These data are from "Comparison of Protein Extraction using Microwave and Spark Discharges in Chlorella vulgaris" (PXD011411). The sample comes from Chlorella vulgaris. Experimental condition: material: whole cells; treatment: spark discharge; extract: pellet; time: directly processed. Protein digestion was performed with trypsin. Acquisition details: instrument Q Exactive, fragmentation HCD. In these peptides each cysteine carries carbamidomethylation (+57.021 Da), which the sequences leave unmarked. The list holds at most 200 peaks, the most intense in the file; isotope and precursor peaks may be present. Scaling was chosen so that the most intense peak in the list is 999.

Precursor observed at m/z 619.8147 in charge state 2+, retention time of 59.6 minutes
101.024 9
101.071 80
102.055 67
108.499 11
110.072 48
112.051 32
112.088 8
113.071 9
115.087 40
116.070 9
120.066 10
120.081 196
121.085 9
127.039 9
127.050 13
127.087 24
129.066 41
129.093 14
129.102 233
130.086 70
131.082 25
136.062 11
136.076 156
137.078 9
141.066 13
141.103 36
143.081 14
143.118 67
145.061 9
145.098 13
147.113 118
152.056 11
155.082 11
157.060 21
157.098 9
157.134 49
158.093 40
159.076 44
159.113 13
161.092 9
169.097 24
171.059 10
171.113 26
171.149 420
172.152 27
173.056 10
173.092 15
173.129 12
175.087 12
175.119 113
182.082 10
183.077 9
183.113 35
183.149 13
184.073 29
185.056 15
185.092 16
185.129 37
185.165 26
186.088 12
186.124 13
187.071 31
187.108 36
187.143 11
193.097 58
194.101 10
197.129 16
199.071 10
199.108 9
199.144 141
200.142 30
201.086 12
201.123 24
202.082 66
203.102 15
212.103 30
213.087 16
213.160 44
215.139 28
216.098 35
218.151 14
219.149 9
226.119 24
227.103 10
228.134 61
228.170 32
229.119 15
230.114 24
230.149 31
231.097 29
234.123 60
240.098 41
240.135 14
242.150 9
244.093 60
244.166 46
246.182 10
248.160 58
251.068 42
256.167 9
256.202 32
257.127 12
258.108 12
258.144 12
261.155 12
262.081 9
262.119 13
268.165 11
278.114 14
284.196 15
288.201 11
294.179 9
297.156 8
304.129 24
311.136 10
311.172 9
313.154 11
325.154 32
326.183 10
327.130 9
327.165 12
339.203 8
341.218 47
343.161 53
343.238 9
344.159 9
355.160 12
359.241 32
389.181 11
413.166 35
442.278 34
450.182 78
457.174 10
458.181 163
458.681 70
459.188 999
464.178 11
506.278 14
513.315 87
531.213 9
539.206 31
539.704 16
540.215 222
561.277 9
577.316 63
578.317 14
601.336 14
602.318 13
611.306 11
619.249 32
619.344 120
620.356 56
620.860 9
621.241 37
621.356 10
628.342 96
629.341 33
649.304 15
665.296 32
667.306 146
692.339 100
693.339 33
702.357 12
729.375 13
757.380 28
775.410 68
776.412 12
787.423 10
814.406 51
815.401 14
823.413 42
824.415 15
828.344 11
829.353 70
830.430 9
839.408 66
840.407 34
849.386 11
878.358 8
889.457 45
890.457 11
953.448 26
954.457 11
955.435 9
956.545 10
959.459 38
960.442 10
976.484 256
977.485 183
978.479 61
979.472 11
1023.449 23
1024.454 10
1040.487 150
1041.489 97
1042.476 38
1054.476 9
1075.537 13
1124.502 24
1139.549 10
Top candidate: VVSNFDAM[Oxidation]ALR
Certainty: 99%
Alternative assignments: nothing close
Formula: C53H87N15O17S
Calculated mass: 1237.6125 Da
Precursor mass error: +1.9 ppm
Matched intensity: 30%
Cleavages seen: 10 of 10
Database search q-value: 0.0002
From protein: RNA helicase (D9Q98_005469, A0A9D4TM52)
Location: 28-38
Protein's organism: Chlorella vulgaris
Order taken from the database: none
Matched peaks: [(112.088, "R-NH3 immonium"), (120.081, "F immonium"), (121.085, "F immonium isotope"), (158.093, "y1-NH3"), (171.149, "a2"), (172.152, "a2 isotope"), (175.119, "y1"), (199.144, "b2"), (268.165, "b3-H2O"), (288.201, "y2"), (359.241, "y3"), (442.278, "y4-CH4SO"), (464.178, "internal SNFD"), (506.278, "y4"), (513.315, "y5-CH4SO"), (561.277, "y10-H2O++"), (577.316, "y5"), (578.317, "y5 isotope"), (611.306, "parent-NH3++"), (628.342, "y6-CH4SO"), (629.341, "y6-CH4SO isotope"), (692.339, "y6"), (693.339, "y6 isotope"), (775.410, "y7-CH4SO"), (776.412, "y7-CH4SO isotope"), (839.408, "y7"), (840.407, "y7 isotope"), (889.457, "y8-CH4SO"), (890.457, "y8-CH4SO isotope"), (953.448, "y8"), (954.457, "y8 isotope"), (976.484, "y9-CH4SO"), (977.485, "y9-CH4SO isotope"), (1023.449, "y9-NH3"), (1024.454, "y9-NH3 isotope"), (1040.487, "y9"), (1041.489, "y9 isotope"), (1139.549, "y10")]